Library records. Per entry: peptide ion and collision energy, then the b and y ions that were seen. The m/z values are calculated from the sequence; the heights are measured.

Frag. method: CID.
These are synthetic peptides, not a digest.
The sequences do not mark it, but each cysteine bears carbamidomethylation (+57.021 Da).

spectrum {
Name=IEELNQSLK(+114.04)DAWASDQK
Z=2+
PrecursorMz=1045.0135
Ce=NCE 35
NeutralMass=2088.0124
#MZ	norm. int.	Annotation
372.177	11.0	b3
390.198	11.0	y3
477.230	41.0	y4
485.261	9.0	b4
548.267	76.0	y5
599.304	7.0	b5
638.320	2.0	y10^2
681.836	2.0	y11^2
727.362	14.0	b6
734.347	67.0	y6
745.865	4.0	y12^2
771.383	1.0	b12^2
802.887	24.0	y13^2
805.384	79.0	y7
806.902	17.0	b13^2
814.394	9.0	b7
850.418	11.0	b14^2
859.429	19.0	y14^2
907.931	3.0	b15^2
920.411	100.0	y8
923.950	37.0	y15^2
927.478	22.0	b8
971.961	7.0	b16^2
988.471	88.0	y16^2
1162.549	81.0	y9
1169.616	34.0	b9
1275.633	40.0	y10
1284.643	36.0	b10
1355.680	24.0	b11
1362.665	85.0	y11
1490.723	16.0	y12
1541.759	41.0	b12
1604.766	26.0	y13
1612.797	26.0	b13
1699.829	10.0	b14
1717.850	3.0	y14
1814.856	39.0	b15
1846.893	1.0	y15
1942.914	2.0	b16
}

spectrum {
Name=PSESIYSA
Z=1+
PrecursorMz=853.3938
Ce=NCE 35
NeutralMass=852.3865
#MZ	norm. int.	Annotation
314.135	9.0	b3
401.167	11.0	b4
514.251	22.0	b5
540.266	13.0	y5
669.309	2.0	y6
677.314	49.0	b6
764.346	100.0	b7
}

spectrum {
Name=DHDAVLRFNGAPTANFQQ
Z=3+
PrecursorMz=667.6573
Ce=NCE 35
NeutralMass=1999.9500
#MZ	norm. int.	Annotation
275.135	2.0	y2
422.203	3.0	y3
534.765	2.0	b9^2
536.246	3.0	y4
538.226	2.0	b5
563.275	2.0	b10^2
598.794	36.0	b11^2
607.283	4.0	y5
647.320	3.0	b12^2
651.310	4.0	b6
697.844	5.0	b13^2
733.363	12.0	b14^2
781.907	2.0	y14^2
790.384	29.0	b15^2
805.384	9.0	y7
807.411	2.0	b7
863.918	39.0	b16^2
876.421	2.0	y8
927.948	100.0	b17^2
1196.581	2.0	b11
}

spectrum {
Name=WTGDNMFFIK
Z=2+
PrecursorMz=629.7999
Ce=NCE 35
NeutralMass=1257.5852
#MZ	norm. int.	Annotation
260.197	14.0	y2
288.134	17.0	b2
407.265	18.0	y3
460.183	4.0	b4
536.760	1.0	y9^2
554.334	19.0	y4
574.226	2.0	b5
685.374	7.0	y5
705.266	2.0	b6
799.417	11.0	y6
852.334	3.0	b7
914.444	5.0	y7
971.466	100.0	y8
999.403	3.0	b8
1072.513	15.0	y9
1112.487	5.0	b9
}

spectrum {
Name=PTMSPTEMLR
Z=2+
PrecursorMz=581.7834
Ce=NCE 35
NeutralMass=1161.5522
#MZ	norm. int.	Annotation
175.119	3.0	y1
199.108	21.0	b2
288.203	4.0	y2
330.148	9.0	b3
373.697	10.0	y6^2
417.180	37.0	b4
419.243	11.0	y3
482.733	3.0	y8^2
514.233	4.0	b5
533.257	4.0	y9^2
548.286	8.0	y4
649.334	6.0	y5
744.323	3.0	b7
746.387	100.0	y6
833.419	77.0	y7
875.364	3.0	b8
964.459	99.0	y8
988.448	5.0	b9
1065.507	19.0	y9
}

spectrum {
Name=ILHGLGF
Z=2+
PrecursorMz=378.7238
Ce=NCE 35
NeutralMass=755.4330
#MZ	norm. int.	Annotation
166.086	86.0	y1
223.108	72.0	y2
227.175	3.0	b2
336.192	3.0	y3
364.234	23.0	b3
393.213	5.0	y4
421.256	7.0	b4
530.272	15.0	y5
534.340	79.0	b5
591.361	100.0	b6
643.356	21.0	y6
}

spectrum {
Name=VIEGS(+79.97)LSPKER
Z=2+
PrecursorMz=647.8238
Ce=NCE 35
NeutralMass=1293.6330
#MZ	norm. int.	Annotation
213.160	13.0	b2
304.162	8.0	y2
308.674	4.0	y5^2
342.202	8.0	b3
365.216	2.0	y6^2
399.224	6.0	b4
432.257	68.0	y3
448.716	8.0	y7^2
477.226	8.0	y8^2
496.247	3.0	b9^2
529.309	68.0	y4
541.748	10.0	y9^2
560.768	8.0	b10^2
566.222	18.0	b5
616.341	100.0	y5
729.425	17.0	y6
766.338	6.0	b7
896.424	7.0	y7
953.445	15.0	y8
991.486	3.0	b9
1082.488	11.0	y9
1120.529	10.0	b10
}

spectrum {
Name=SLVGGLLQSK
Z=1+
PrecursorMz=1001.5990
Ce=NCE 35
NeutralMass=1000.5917
#MZ	norm. int.	Annotation
357.213	1.0	b4
362.203	17.0	y3
414.235	4.0	b5
475.287	41.0	y4
527.319	20.0	b6
588.372	14.0	y5
640.403	26.0	b7
645.393	20.0	y6
702.414	100.0	y7
768.461	17.0	b8
801.483	58.0	y8
855.493	19.0	b9
914.567	2.0	y9
}

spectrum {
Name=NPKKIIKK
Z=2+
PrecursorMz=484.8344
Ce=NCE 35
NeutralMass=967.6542
#MZ	norm. int.	Annotation
147.113	9.6	y1
212.103	2.7	b2
275.208	8.2	y2
291.192	4.1	b5^2
315.239	1.4	y5^2
340.198	5.5	b3
379.287	65.8	y6^2
388.292	19.2	y3
411.782	100.0	b7^2
427.813	45.2	y7^2
468.293	46.6	b4
501.376	11.0	y4
581.377	8.2	b5
629.471	24.7	y5
694.461	21.9	b6
757.566	9.6	y6
822.556	20.5	b7
}

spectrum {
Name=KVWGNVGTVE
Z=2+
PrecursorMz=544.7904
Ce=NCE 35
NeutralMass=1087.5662
#MZ	norm. int.	Annotation
228.171	14.4	b2
247.129	41.2	y2
342.695	2.1	b6^2
348.177	4.1	y3
405.198	40.2	y4
414.250	30.9	b3
421.730	11.3	b8^2
471.271	42.3	b4
504.266	30.9	y5
585.314	15.5	b5
618.309	6.2	y6
675.331	30.9	y7
684.383	59.8	b6
741.404	11.3	b7
842.452	74.2	b8
861.410	47.4	y8
941.520	100.0	b9
960.479	9.3	y9
}

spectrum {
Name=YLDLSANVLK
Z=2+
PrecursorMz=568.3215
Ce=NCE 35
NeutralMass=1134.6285
#MZ	norm. int.	Annotation
260.197	18.0	y2
272.676	1.0	y5^2
277.155	23.0	b2
359.265	4.0	y3
392.182	23.0	b3
430.248	5.0	y8^2
473.308	9.0	y4
486.790	7.0	y9^2
505.266	11.0	b4
544.345	18.0	y5
592.298	7.0	b5
631.377	38.0	y6
663.335	7.0	b6
744.461	17.0	y7
777.378	5.0	b7
859.488	100.0	y8
876.446	76.0	b8
972.572	13.0	y9
989.530	22.0	b9
}

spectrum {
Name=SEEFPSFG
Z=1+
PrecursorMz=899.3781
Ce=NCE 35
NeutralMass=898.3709
#MZ	norm. int.	Annotation
310.140	2.0	y3
407.193	100.0	y4
493.193	7.0	b4
554.261	17.0	y5
590.246	9.0	b5
677.278	10.0	b6
683.304	2.0	y6
824.346	88.0	b7
}